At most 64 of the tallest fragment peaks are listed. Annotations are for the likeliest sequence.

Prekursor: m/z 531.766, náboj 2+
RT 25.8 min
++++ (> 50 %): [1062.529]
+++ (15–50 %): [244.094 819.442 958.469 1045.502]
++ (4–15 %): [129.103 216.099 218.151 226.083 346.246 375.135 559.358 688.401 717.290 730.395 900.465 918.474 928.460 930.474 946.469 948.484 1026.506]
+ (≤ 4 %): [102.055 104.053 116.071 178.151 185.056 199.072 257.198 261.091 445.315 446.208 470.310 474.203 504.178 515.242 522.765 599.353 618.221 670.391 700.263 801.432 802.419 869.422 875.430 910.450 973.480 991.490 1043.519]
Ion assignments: [(218.15, "y2 +KA"), (346.25, "y3 +K"), (445.32, "y4 +V"), (559.36, "y5 +N"), (688.40, "y6 +E"), (819.44, "y7 +M"), (948.48, "y8 +E"), (244.09, "b2 +NE"), (375.14, "b3 +M"), (504.18, "b4 +E"), (618.22, "b5 +N"), (717.29, "b6 +V"), (973.48, "b8 +KK"), (670.39, "y6-H2O"), (801.43, "y7-H2O"), (802.42, "y7-NH3"), (930.47, "y8-H2O"), (226.08, "b2-H2O"), (700.26, "b6-NH3"), (216.10, "a2"), (522.77, "p-H2O^2"), (1062.53, "p"), (257.20, "int(KK)"), (261.09, "int(EM)"), (470.31, "int(NVKK)"), (474.20, "int(MENV)"), (102.06, "imm E"), (104.05, "imm M")]
Proposed peptides:
- NEMENVKKA, probability 99%
Modified residues: none; Chemical formula: C43H75N13O16S; Monoisotopic mass: 1061.5175 Da; Intensity explained: 71%; Cleavages seen: 8 of 8; Protein's organism: Homo sapiens; Order taken from the database: none

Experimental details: Organism: Homo sapiens. The sample: strain: HCT116; material: colon cancer cells. The peptides were analyzed without enzymatic digestion. Source instrument: Orbitrap Fusion Lumos.